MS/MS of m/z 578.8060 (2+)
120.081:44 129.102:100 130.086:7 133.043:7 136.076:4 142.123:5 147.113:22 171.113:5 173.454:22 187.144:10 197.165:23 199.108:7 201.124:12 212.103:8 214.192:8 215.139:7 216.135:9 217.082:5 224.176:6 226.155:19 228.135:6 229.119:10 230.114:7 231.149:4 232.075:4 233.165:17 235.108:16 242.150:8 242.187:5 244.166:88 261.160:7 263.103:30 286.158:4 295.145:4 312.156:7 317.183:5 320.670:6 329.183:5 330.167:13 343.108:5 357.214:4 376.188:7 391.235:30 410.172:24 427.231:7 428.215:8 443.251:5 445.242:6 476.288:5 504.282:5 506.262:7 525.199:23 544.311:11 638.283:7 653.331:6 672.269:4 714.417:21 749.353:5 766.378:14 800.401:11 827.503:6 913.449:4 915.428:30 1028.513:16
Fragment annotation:
ion	m/z
y1 +K	147.11
y2 +P	244.17
y3 +F	391.24
y4 +D	506.26
y5 +F	653.33
y6 +F	800.40
y7 +D	915.43
y8 +I	1028.51
b2 +KI	242.19
b3 +D	357.21
b4 +F	504.28
b6 +FD	766.38
b7 +F	913.45
y1-H2O	129.10
y1-NH3	130.09
y2-H2O	226.16
b2-H2O	224.18
b6-NH3	749.35
a2	214.19
a4	476.29
IDF internal	376.19
DFF internal	410.17
DFFD internal	525.20
imm F	120.08
Top candidate: KIDFFDFPK (99%)
Calculated mass: 1155.5964 Da
Error: +0.9 ppm
Protein match: WGR domain protein (HMPREF0397_0195, D5RAG0)
Neutral mass: 1155.597 Da
Residues the ladder does not order: none

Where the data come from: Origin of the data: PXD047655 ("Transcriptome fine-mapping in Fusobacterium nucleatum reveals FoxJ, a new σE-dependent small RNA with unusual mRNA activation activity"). The sample was prepared from Fusobacterium nucleatum subsp. nucleatum ATCC 23726. The sample: strain: ATCC 23726; material: cells; genome: NZ_CP028109.1. Digestion protease: trypsin. Peptides were fragmented with HCD and the spectra were recorded on Orbitrap Fusion.